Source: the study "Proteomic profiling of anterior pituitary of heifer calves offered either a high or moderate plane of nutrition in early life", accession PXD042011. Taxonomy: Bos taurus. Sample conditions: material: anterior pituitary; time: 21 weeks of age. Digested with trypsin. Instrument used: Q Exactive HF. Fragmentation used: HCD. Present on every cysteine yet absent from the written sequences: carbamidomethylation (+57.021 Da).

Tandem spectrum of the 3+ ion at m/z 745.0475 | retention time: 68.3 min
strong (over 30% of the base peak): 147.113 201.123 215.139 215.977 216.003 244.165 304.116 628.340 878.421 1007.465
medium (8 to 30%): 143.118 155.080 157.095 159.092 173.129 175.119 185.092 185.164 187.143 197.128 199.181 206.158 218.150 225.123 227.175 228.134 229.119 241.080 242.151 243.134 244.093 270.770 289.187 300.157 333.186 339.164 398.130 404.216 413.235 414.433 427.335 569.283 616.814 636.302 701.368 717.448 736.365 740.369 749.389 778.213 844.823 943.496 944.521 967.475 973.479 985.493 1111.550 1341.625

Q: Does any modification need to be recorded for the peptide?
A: No, there is none to report.

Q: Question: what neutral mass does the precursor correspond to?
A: 2232.121 Da, the result of (m/z minus 1.00728) times 3.

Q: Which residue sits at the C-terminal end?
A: Lysine, K.

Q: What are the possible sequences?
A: ELNEEKLEKLEELTMDAAK (99%)

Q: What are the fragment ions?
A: 147.11 is y1, 201.12 is y2-NH3, 215.14 is a2, 218.15 is y2, 225.12 is b2-H2O, 243.13 is b2, 289.19 is y3, 339.16 is b3-H2O, 404.22 is y4, 636.30 is y6, 749.39 is y7, 878.42 is y8, 967.48 is b8-H2O, 985.49 is b8, 1007.47 is y9

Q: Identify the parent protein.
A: Nucleolar protein 56 (NOP56, Q3SZ63), residues 222 to 240 (not unique: other genes encoding it, 1).

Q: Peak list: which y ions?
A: y1, y2, y3, y4, y6, y7, y8 and y9.